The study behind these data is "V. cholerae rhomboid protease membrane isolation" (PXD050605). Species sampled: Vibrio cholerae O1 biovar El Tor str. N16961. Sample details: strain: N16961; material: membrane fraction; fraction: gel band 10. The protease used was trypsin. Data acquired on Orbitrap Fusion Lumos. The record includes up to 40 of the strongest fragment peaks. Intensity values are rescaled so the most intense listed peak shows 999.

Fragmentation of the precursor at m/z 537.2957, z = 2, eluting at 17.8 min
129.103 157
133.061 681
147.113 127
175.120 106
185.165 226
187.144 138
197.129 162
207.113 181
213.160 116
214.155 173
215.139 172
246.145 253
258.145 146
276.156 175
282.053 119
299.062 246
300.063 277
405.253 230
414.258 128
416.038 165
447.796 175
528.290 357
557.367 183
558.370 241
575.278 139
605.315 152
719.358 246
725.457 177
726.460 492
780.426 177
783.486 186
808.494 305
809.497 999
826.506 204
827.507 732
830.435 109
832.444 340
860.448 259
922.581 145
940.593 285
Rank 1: QLLNTLDEK [almost certain, 99%]
Modifications: none
Elemental formula: C46H80N12O17
Intensity explained: 21%
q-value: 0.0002
Protein match: Succinylglutamate desuccinylase/Aspartoacylase catalytic domain-containing protein (VC_2282, Q9KPT0)
Taxon: Vibrio cholerae
Labelled peaks: 129.10: y1-H2O | 147.11: y1 | 214.16: a2 | 258.15: y2-H2O | 276.16: y2 | 528.29: precursor-H2O++ | 605.32: y5 | 719.36: y6 | 780.43: b7-H2O | 832.44: y7